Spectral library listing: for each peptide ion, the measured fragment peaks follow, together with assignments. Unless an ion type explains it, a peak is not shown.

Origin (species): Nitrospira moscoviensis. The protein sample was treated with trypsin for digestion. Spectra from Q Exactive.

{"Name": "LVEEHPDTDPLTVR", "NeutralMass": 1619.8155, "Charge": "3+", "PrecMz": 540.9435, "ions": [[175.118, 15, "y1"], [185.164, 71, "a2"], [201.122, 6, "internal TV"], [213.086, 4, "internal PD"], [213.159, 14, "b2"], [229.117, 3, "internal VE"], [235.118, 6, "internal HP"], [249.097, 9, "internal EH-18"], [267.107, 14, "internal EH"], [274.185, 3, "y2"], [293.190, 5, "y5^2+"], [350.144, 6, "internal HPD"], [375.233, 12, "y3"], [378.139, 24, "internal EEH-18"], [396.149, 24, "internal EEH"], [429.159, 9, "internal PDTD"], [488.316, 7, "y4"], [495.217, 9, "internal VEEH"], [507.264, 5, "y9^2+"], [566.790, 10, "y10-18^2+"], [575.794, 8, "y10^2+"], [585.369, 100, "y5"], [695.831, 4, "y12-18^2+"], [696.337, 4, "y12-18^2+ isotope"], [704.835, 4, "y12^2+"], [754.370, 6, "y13^2+"], [801.444, 12, "y7"], [916.473, 7, "y8"], [1013.521, 60, "y9"]]}
Posterior probability: 0.99

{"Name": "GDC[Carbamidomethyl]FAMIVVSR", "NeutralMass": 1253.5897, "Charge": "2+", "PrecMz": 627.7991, "ions": [[104.053, 17, "immonium M"], [120.080, 100, "immonium F"], [133.043, 52, "immonium C(cam)"], [175.118, 50, "y1"], [333.085, 17, "b3"], [379.142, 14, "internal C[Carbamidomethyl]FA"], [573.369, 25, "y5"], [704.416, 28, "y6"], [775.440, 38, "y7"]]}
Posterior probability: 0.99

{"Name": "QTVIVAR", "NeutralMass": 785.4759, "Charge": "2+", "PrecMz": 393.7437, "ions": [[72.081, 68, "immonium V"], [84.045, 15, "immonium Q-17"], [86.097, 100, "immonium L/I"], [101.071, 13, "a1"], [112.087, 6, "immonium R-17"], [158.092, 11, "y1-17"], [175.118, 48, "y1"], [185.164, 15, "internal VI-28"], [212.102, 19, "b2-18"], [213.159, 11, "internal VI"], [229.128, 15, "y2-17"], [230.112, 6, "b2"], [246.154, 26, "y2"], [328.196, 6, "y3-17"], [345.222, 36, "y3"], [384.738, 29, "p-18^2+"], [458.307, 41, "y4"], [557.375, 23, "y5"]]}
Posterior probability: 0.99

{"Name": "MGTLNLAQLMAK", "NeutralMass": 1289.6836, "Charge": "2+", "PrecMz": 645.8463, "ions": [[101.071, 67, "immonium Q"], [104.053, 100, "immonium M"], [129.102, 68, "y1-18"], [130.086, 30, "y1-17"], [147.113, 56, "y1"], [157.133, 24, "internal LA-28"], [185.128, 30, "internal LA"], [189.068, 75, "b2"], [200.103, 34, "internal AQ"], [200.139, 28, "y2-18"], [218.149, 75, "y2"], [228.133, 49, "internal LN"], [242.149, 35, "internal QL"], [290.115, 91, "b3"], [313.185, 55, "internal LAQ"], [349.189, 40, "y3"], [462.273, 28, "y4"], [661.363, 74, "y6"], [888.494, 72, "y8"]]}
Posterior probability: 0.99